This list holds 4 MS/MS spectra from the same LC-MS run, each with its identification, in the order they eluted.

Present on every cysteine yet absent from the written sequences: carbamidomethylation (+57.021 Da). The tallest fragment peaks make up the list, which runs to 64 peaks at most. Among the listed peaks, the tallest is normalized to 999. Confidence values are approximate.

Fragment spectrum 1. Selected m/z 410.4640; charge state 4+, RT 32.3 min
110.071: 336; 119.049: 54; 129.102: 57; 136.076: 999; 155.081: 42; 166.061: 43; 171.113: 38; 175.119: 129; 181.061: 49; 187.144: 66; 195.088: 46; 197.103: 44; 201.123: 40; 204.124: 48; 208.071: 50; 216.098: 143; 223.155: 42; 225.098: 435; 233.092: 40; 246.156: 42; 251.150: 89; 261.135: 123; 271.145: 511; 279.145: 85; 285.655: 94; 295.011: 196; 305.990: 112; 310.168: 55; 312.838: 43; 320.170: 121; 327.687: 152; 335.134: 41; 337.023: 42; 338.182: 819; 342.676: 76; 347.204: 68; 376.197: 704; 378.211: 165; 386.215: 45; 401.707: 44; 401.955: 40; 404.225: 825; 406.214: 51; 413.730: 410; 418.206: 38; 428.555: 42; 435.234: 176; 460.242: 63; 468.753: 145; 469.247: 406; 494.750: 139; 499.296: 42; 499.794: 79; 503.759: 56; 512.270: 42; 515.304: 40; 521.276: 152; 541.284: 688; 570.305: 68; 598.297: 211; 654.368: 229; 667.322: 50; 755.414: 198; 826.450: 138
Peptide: SHLPYSQATLHGTAR (prob. 99%)
Explained intensity: 74%
Residues the ladder does not order: S1-H2, S6-Q7
Peak assignments:
110.071 → imm H
136.076 → imm Y
175.119 → y1
195.088 → internal-HG
197.103 → a2
216.098 → internal-SQ
223.155 → internal-HL-CO
225.098 → b2
246.156 → y2
251.150 → internal-HL
271.145 → y5++
320.170 → b3-H2O
327.687 → y6++
338.182 → b3
347.204 → y3
378.211 → y7++
386.215 → y4-H2O
404.225 → y4
413.730 → y8++
435.234 → b4
468.753 → y9-H2O++
469.247 → y9-NH3++
512.270 → y10-H2O++
521.276 → y10++
541.284 → y5
570.305 → a5
598.297 → b5
654.368 → y6
667.322 → b6-H2O
755.414 → y7
826.450 → y8

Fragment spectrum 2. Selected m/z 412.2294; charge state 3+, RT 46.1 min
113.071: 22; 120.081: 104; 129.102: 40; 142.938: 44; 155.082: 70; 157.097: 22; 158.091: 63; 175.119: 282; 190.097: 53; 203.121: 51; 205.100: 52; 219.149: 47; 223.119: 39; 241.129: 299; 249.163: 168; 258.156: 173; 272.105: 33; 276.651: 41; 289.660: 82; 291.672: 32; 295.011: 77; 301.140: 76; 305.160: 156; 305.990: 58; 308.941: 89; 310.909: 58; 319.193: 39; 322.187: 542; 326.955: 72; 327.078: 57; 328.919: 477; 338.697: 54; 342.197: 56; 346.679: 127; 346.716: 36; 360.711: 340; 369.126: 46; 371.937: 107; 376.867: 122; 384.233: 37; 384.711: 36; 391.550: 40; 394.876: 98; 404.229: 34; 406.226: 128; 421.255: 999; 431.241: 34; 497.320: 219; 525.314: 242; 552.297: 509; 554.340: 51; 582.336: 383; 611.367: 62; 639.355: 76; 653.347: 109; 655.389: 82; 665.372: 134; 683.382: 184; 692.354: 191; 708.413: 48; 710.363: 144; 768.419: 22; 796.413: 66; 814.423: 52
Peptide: TRPGLGTMVFR (prob. 99%)
Explained intensity: 66%
Residues the ladder does not order: T1-R2, P3-L5
Peak assignments:
120.081 → imm F
155.082 → internal-PG
158.091 → y1-NH3
175.119 → y1
241.129 → b2-NH3
258.156 → b2
276.651 → y4++
291.672 → b6++
305.160 → y2-NH3
322.187 → y2
342.197 → b7++
346.679 → y6-H2O++
404.229 → y3-NH3
406.226 → precursor-H2O+++
421.255 → y3
497.320 → a5
525.314 → b5
552.297 → y4
554.340 → a6
582.336 → b6
653.347 → y5
655.389 → a7
665.372 → b7-H2O
683.382 → b7
692.354 → y6-H2O
710.363 → y6
796.413 → b8-H2O
814.423 → b8

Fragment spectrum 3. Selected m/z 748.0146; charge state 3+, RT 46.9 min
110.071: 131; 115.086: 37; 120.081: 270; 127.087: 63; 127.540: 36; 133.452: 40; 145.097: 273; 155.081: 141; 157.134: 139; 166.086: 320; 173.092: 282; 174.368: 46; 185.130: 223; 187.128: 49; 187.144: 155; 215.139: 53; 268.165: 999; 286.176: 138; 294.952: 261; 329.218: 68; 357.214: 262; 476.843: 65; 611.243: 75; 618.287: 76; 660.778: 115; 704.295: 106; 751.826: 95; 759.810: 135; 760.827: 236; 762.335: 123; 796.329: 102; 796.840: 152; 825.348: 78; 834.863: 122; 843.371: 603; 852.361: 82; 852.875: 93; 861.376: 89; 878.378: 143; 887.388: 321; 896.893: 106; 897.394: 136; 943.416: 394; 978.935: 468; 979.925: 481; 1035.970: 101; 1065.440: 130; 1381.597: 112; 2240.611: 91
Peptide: ATLAAEPAHSEVSTDSGHDSLF (prob. 90%)
Explained intensity: 60%
Residues the ladder does not order: A1-T2, A5-E6, P7-V12, S13-D15, S16-G17, H18-L21
Peak assignments:
110.071 → imm H
120.081 → imm F
145.097 → a2
155.081 → b2-H2O
157.134 → internal-LA-CO
166.086 → y1
173.092 → b2
185.130 → internal-LA
187.144 → internal-TL-CO
215.139 → internal-TL
268.165 → b3-H2O
286.176 → b3
329.218 → a4
357.214 → b4
618.287 → y5
762.335 → y7
843.371 → y16++
943.416 → y18++
978.935 → y19++
1065.440 → y10

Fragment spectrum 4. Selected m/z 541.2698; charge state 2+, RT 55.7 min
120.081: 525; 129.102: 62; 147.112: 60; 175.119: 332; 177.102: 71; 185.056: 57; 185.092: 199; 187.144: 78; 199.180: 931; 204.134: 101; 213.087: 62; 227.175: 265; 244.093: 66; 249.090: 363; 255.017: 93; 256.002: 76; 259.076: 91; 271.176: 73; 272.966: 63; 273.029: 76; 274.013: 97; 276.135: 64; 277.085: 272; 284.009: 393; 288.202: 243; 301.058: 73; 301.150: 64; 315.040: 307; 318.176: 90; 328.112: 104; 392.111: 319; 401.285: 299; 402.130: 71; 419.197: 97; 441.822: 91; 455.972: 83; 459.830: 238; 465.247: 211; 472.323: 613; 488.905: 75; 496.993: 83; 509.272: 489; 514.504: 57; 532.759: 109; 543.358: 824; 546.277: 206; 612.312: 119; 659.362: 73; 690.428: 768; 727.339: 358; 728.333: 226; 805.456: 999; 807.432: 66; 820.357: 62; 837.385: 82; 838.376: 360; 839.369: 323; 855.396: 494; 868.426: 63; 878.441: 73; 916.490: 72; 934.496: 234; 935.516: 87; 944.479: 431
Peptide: M(ox)EDFAALLR (prob. 99%)
Explained intensity: 57%
Residues the ladder does not order: none
Peak assignments:
120.081 → imm F
175.119 → y1
199.180 → internal-LL-CO
213.087 → b2-CH4SO
227.175 → internal-LL
249.090 → a2
259.076 → b2-H2O
271.176 → y2-NH3
277.085 → b2
288.202 → y2
328.112 → b3-CH4SO
392.111 → b3
401.285 → y3
472.323 → y4
509.272 → precursor-CH4SO++
532.759 → precursor-NH3++
543.358 → y5
690.428 → y6
805.456 → y7
916.490 → y8-H2O
934.496 → y8

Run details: The sample was obtained from Homo sapiens. Method used for fragmentation: HCD.